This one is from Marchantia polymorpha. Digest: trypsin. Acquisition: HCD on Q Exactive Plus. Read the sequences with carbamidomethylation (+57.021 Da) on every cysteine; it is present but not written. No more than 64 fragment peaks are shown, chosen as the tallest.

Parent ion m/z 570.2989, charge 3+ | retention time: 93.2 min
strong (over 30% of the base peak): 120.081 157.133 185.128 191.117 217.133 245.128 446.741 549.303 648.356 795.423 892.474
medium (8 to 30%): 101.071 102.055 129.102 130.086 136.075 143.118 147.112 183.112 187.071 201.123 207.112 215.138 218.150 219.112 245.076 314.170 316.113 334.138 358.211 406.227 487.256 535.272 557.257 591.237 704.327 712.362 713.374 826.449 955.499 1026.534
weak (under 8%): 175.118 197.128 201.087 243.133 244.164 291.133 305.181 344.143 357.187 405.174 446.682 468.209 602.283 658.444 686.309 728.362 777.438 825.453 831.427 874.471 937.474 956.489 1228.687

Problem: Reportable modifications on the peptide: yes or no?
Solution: No modifications to list.

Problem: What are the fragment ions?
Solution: y1 +K 147.11 | y2 +A 218.15 | y3 +S 305.18 | y4 +T 406.23 | y5 +E 535.27 | y6 +L 648.36 | y7 +F 795.42 | y8 +P 892.47 | y8^2+ 446.74 | b2 +AF 219.11 | b4 +AD 405.17 | b7 +EIG 704.33 | y1-H2O 129.10 | y1-NH3 130.09 | y2-NH3 201.12 | y8-H2O 874.47 | b7-H2O 686.31 | a2 191.12 | int AD 187.07 | int EI-CO 215.14 | int PF-CO 217.13 | int EI 243.13 | int DE 245.08 | int PF 245.13 | int ADE 316.11 | int FAD 334.14 | int IPF 358.21 | int PFLE 487.26 | E immonium 102.06 | F immonium 120.08

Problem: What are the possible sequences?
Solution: AFADEIGIPFLETSAK (0.98)

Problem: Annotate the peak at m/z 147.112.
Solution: m/z 147.112, ion y1, the last residue (K), charge 1+.

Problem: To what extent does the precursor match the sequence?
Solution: The m/z calculates to 570.2979, so the error is +1.7 ppm.